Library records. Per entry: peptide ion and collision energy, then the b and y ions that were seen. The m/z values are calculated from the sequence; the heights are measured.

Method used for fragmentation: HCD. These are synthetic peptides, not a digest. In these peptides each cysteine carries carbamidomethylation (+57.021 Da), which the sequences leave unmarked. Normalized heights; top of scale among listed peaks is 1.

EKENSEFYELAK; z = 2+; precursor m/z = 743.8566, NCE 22
147.1128 / 0.24 <y1> | 218.1499 / 0.34 <y2> | 258.1448 / 0.23 <b2> | 331.2340 / 0.29 <y3>
387.1874 / 0.36 <b3> | 460.2766 / 0.20 <y4> | 501.2303 / 0.11 <b4> | 578.7433 / 0.04 <b9 2+>
588.2624 / 0.06 <b5> | 623.3399 / 0.24 <y5> | 635.2853 / 0.06 <b10 2+> | 670.8039 / 0.06 <b11 2+>
679.3353 / 0.51 <y11 2+> | 717.3050 / 0.14 <b6> | 770.4083 / 0.41 <y6> | 864.3734 / 0.05 <b7>
899.4509 / 0.26 <y7> | 986.4829 / 0.35 <y8> | 1027.4368 / 0.05 <b8> | 1100.5259 / 0.53 <y9>
1156.4794 / 0.13 <b9> | 1229.5685 / 1.00 <y10> | 1269.5634 / 0.12 <b10> | 1340.6005 / 0.20 <b11>

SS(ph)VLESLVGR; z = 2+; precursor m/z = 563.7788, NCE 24
175.1190 / 0.04 <y1> | 232.1404 / 0.28 <y2> | 255.0377 / 0.07 <b2> | 331.2088 / 0.23 <y3>
354.1061 / 0.09 <b3> | 387.2294 / 0.05 <y7 2+> | 436.7636 / 0.01 <y8 2+> | 444.2929 / 0.16 <y4>
467.1902 / 0.08 <b4> | 531.3250 / 0.74 <y5> | 596.2327 / 0.04 <b5> | 660.3675 / 1.00 <y6>
773.4516 / 0.92 <y7> | 872.5200 / 0.11 <y8>

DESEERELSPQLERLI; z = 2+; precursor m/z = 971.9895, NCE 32
245.0768 / 0.04 <b2> | 245.1860 / 0.03 <y2> | 332.1089 / 0.02 <b3> | 401.2871 / 0.16 <y3>
530.3297 / 0.02 <y4> | 650.7862 / 0.03 <b11 2+> | 677.3961 / 0.23 <y11 2+> | 741.9174 / 0.33 <y12 2+>
746.2952 / 0.04 <b6> | 806.4387 / 0.03 <y13 2+> | 849.9547 / 0.58 <y14 2+> | 868.5251 / 0.20 <y7>
875.3377 / 0.05 <b7> | 906.4421 / 0.07 <b15 2+> | 914.4760 / 1.00 <y15 2+> | 955.5571 / 0.16 <y8>
988.4218 / 0.07 <b8> | 1068.6411 / 0.08 <y9> | 1075.4539 / 0.14 <b9> | 1197.6837 / 0.09 <y10>
1300.5652 / 0.03 <b11> | 1542.6918 / 0.03 <b13>

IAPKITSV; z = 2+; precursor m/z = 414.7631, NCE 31
118.0863 / 0.22 <y1> | 185.1284 / 0.54 <b2> | 205.1183 / 0.22 <y2> | 282.1812 / 0.03 <b3>
306.1660 / 0.05 <y3> | 322.7025 / 0.62 <y6 2+> | 410.2762 / 0.15 <b4> | 419.2500 / 0.08 <y4>
523.3602 / 0.02 <b5> | 547.3450 / 0.18 <y5> | 644.3978 / 1.00 <y6> | 711.4399 / 0.02 <b7>
715.4349 / 0.16 <y7>

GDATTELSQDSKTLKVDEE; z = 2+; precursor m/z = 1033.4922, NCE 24
244.0928 / 0.04 <b3> | 277.1030 / 0.04 <y2> | 345.1405 / 0.05 <b4> | 446.1881 / 0.03 <b5>
491.1984 / 0.12 <y4> | 575.2308 / 0.15 <b6> | 619.2933 / 0.34 <y5> | 667.8071 / 0.03 <b13 2+>
688.3148 / 0.19 <b7> | 724.3492 / 0.03 <b14 2+> | 732.3774 / 0.08 <y6> | 746.3805 / 0.06 <y13 2+>
775.3469 / 0.10 <b8> | 788.3967 / 0.11 <b15 2+> | 810.9018 / 0.10 <y14 2+> | 833.4251 / 0.16 <y7>
837.9308 / 0.98 <b16 2+> | 861.4256 / 0.17 <y15 2+> | 895.4443 / 1.00 <b17 2+> | 903.4054 / 0.05 <b9>
911.9495 / 0.15 <y16 2+> | 947.4680 / 0.58 <y17 2+> | 959.9656 / 0.73 <b18 2+> | 961.5201 / 0.03 <y8>
1018.4324 / 0.19 <b10> | 1048.5521 / 0.30 <y9> | 1105.4644 / 0.04 <b11> | 1163.5790 / 0.14 <y10>
1233.5593 / 0.07 <b12> | 1291.6376 / 0.07 <y11> | 1334.6071 / 0.07 <b13> | 1378.6697 / 0.28 <y12>
1447.6910 / 0.21 <b14> | 1491.7537 / 0.13 <y13> | 1575.7860 / 0.07 <b15> | 1620.7963 / 0.07 <y14>

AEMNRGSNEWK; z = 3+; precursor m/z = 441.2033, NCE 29
147.1128 / 0.12 <y1> | 201.0870 / 0.17 <b2> | 333.1921 / 0.19 <y2> | 438.7198 / 0.01 <y7 2+>
495.7412 / 0.13 <y8 2+> | 561.2615 / 1.00 <y9 2+> | 576.2776 / 0.01 <y4> | 625.7828 / 0.39 <y10 2+>
720.3311 / 0.02 <y6>

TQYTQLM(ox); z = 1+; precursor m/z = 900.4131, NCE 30
166.0532 / 0.18 <y1> | 230.1135 / 1.00 <b2> | 279.1373 / 0.50 <y2> | 393.1768 / 0.55 <b3>
407.1959 / 0.10 <y3> | 494.2245 / 0.14 <b4> | 508.2436 / 0.14 <y4> | 622.2831 / 0.09 <b5>
671.3069 / 0.08 <y5>

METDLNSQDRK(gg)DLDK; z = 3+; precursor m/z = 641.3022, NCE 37
147.1128 / 0.95 <y1> | 261.0904 / 1.00 <b2> | 262.1397 / 0.96 <y2> | 362.1380 / 0.20 <b3>
375.2238 / 0.54 <y3> | 609.8073 / 0.37 <y9 2+> | 666.8287 / 0.43 <y10 2+> | 723.3708 / 0.54 <y11 2+>
780.8843 / 0.34 <y12 2+> | 831.4081 / 0.78 <y13 2+> | 888.4897 / 0.43 <y6> | 1003.5167 / 0.30 <y7>
1218.6073 / 0.48 <y9> | 1332.6503 / 0.23 <y10>

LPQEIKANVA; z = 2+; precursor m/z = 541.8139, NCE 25
189.1234 / 0.02 <y2> | 211.1441 / 0.07 <b2> | 339.2027 / 0.02 <b3> | 436.7455 / 0.06 <y8 2+>
447.7558 / 0.03 <b8 2+> | 468.2453 / 0.06 <b4> | 485.2718 / 1.00 <y9 2+> | 497.2900 / 0.14 <b9 2+>
502.2984 / 0.04 <y5> | 581.3293 / 0.10 <b5> | 615.3824 / 0.05 <y6> | 709.4243 / 0.01 <b6>
744.4250 / 0.07 <y7> | 780.4614 / 0.01 <b7> | 872.4836 / 0.10 <y8> | 894.5043 / 0.02 <b8>
969.5364 / 0.02 <y9>

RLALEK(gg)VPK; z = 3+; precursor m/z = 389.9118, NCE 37
147.1128 / 0.24 <y1> | 244.1656 / 1.00 <y2> | 270.1924 / 0.18 <b2> | 341.2296 / 0.71 <b3>
343.2340 / 0.12 <y3> | 454.3136 / 0.33 <b4> | 583.3562 / 0.30 <b5> | 585.3719 / 0.06 <y4>
714.4145 / 0.02 <y5> | 825.4941 / 0.03 <b6>

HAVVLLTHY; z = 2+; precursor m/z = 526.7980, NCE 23
182.0812 / 0.99 <y1> | 209.1033 / 1.00 <b2> | 308.1717 / 0.30 <b3> | 319.1401 / 0.49 <y2>
407.2401 / 0.19 <b4> | 420.1878 / 0.24 <y3> | 436.2610 / 0.97 <b8 2+> | 520.3242 / 0.13 <b5>
533.2719 / 0.13 <y4> | 633.4083 / 0.16 <b6> | 646.3559 / 0.19 <y5> | 734.4559 / 0.40 <b7>
745.4243 / 0.51 <y6> | 844.4927 / 0.96 <y7> | 915.5298 / 0.52 <y8>

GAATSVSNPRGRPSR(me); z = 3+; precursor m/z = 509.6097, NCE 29
129.0659 / 0.27 <b2> | 189.1346 / 0.01 <y1> | 200.1030 / 0.19 <b3> | 293.6746 / 0.03 <y5 2+>
301.1506 / 0.09 <b4> | 373.2194 / 0.03 <y3> | 420.2516 / 0.05 <y7 2+> | 477.2730 / 0.04 <y8 2+>
520.7891 / 0.22 <y9 2+> | 570.3232 / 0.26 <y10 2+> | 577.8049 / 0.03 <b12 2+> | 613.8392 / 0.91 <y11 2+>
664.3631 / 1.00 <y12 2+> | 669.8473 / 0.03 <b14 2+> | 699.8817 / 0.70 <y13 2+>